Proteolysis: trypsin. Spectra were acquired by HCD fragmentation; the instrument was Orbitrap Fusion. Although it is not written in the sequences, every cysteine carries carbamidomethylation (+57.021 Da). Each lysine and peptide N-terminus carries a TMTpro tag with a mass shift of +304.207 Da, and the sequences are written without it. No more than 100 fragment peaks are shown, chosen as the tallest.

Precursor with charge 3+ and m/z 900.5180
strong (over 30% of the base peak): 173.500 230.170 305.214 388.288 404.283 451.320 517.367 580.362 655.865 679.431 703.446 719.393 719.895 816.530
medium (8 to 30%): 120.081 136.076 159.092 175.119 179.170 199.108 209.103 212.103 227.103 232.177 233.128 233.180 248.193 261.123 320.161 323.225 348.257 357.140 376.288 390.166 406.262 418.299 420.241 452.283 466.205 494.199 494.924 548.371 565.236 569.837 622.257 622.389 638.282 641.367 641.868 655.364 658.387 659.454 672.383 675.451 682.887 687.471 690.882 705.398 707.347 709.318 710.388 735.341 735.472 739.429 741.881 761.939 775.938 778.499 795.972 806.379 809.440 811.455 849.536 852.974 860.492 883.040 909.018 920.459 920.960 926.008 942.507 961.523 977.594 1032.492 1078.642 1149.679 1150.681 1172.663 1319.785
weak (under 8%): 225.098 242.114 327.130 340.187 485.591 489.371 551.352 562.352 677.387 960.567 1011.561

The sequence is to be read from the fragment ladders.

The 3+ precursor at m/z 900.5180 corresponds to a neutral mass of 2698.532 Da.

From a start of water plus a proton (19.018), the y ions read from the C-terminal end:
y1 451.320: +432.302 = K(+304.21)
y2 580.362: +129.042 = E
y3 679.431: +99.069 = V
y4 778.499: +99.068 = V
y5 849.536: +71.037 = A
y6 977.594: +128.058 = Q
y7 1078.642: +101.048 = T
y8 1149.679: +71.037 = A
y10 1319.785: +170.106 = tentatively A + V, or G + L/I, order unknown
From: last y ion; to: whole peptide (MH+); difference: 1379.75 = unidentified residues

b series, read from the N-terminus, starting from a proton (1.007):
b1 404.283: +403.276 = V with the terminal +304.21
b2 517.367: +113.084 = L/I
b3 703.446: +186.079 = W
b4 816.530: +113.084 = L/I
b? 1172.663: +356.133 = unidentified residues

b 1172.663 plus y 1319.785 differs from the neutral mass plus two protons by 208.10 = tentatively A + H, order unknown

Reading, N- to C-terminus: VLWL[356.133][208.10][170.106]ATQAVVEK (unresolved stretches are given as masses). Read L as L or I.

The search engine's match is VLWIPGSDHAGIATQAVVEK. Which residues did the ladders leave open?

356.133 = PGSD (calculated 356.133)
208.10 = HA (calculated 208.096)
170.106 = GI (calculated 170.106)
The whole peptide comes to 2698.530 Da, against 2698.532 measured.

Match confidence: almost certain, 99%
Fragment annotation:
m/z 159.092: imm. W
m/z 209.103: internal HA
m/z 242.114: internal PGS
m/z 305.214: cleaved tag
m/z 357.140: internal PGSD
m/z 376.288: a1
m/z 404.283: b1
m/z 451.320: y1
m/z 489.371: a2
m/z 494.199: internal PGSDH
m/z 517.367: b2
m/z 562.352: y2-H2O
m/z 565.236: internal PGSDHA
m/z 580.362: y2
m/z 655.364: b9++
m/z 655.865: b9++ isotope
m/z 675.451: a3
m/z 679.431: y3
m/z 690.882: b10++
m/z 703.446: b3
m/z 710.388: b11-H2O++
m/z 719.393: b11++
m/z 719.895: b11++ isotope
m/z 775.938: b12++
m/z 778.499: y4
m/z 811.455: b13++
m/z 816.530: b4
m/z 849.536: y5
m/z 852.974: b14-H2O++
m/z 926.008: b15++
m/z 942.507: y16++
m/z 960.567: y6-NH3
m/z 961.523: b16++
m/z 977.594: y6
m/z 1078.642: y7
m/z 1149.679: y8
m/z 1150.681: y8 isotope
m/z 1172.663: b8
m/z 1319.785: y10